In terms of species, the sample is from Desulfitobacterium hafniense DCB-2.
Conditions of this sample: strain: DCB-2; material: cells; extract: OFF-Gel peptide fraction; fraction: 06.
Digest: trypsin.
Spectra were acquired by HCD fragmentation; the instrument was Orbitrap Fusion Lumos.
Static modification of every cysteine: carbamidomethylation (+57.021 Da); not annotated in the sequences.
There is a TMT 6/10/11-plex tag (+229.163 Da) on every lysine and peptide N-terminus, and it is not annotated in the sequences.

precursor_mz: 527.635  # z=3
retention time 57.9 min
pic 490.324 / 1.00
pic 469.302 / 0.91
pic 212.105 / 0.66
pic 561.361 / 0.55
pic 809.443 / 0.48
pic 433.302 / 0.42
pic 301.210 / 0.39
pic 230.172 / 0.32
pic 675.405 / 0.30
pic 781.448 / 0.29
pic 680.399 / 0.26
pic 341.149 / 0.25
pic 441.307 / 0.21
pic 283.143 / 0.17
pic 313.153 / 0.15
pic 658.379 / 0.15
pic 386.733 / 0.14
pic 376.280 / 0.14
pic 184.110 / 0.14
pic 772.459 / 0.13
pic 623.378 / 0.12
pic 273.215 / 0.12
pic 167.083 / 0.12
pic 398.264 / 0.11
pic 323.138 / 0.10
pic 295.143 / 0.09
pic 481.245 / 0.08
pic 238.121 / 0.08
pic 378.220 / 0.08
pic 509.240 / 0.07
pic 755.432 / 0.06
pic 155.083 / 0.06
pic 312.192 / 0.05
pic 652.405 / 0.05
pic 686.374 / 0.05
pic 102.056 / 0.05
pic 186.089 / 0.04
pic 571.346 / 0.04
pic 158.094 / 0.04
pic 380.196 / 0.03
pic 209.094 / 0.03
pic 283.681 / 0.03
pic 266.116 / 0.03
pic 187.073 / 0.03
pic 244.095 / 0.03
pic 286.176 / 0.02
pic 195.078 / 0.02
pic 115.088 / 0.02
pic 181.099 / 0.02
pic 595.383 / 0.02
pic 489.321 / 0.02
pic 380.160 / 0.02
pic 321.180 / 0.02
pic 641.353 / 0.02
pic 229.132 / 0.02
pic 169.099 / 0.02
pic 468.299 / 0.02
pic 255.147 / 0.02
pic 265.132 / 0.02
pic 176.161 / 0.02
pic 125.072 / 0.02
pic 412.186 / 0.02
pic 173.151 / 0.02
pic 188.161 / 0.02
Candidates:
* APAPGGEPNAGGK (99%)
PTMs: only the fixed ones
Molecular formula: C63[13C]8H115N17[15N]2O21
Theoretical neutral mass: 1579.8724 Da
Bond coverage: 11 of 12
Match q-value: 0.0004
Species: Desulfitobacterium hafniense
Neutral mass: 1579.883 Da
Residues whose order the peaks leave open: P4-G5
Fragment ions: 102.056 (imm. E), 155.083 (internal PG), 158.094 (internal NA-CO), 169.099 (internal PA), 184.110 (internal PN-CO), 186.089 (internal NA), 187.073 (internal GE), 212.105 (internal PN), 230.172 (cleaved tag), 244.095 (internal GGE), 273.215 (a1), 283.143 (internal PNA), 301.210 (b1), 323.138 (internal EPN-H2O), 341.149 (internal EPN), 376.280 (y1), 378.220 (y6-NH3 2+), 380.196 (internal PAPGG), 386.733 (y6 2+), 398.264 (b2), 412.186 (internal EPNA), 433.302 (y2), 441.307 (a3), 469.302 (b3), 490.324 (y3), 509.240 (internal PAPGGE), 561.361 (y4), 595.383 (a5), 623.378 (b5), 652.405 (a6), 658.379 (y5-NH3), 675.405 (y5), 680.399 (b6), 755.432 (y6-NH3), 772.459 (y6), 781.448 (a7), 809.443 (b7)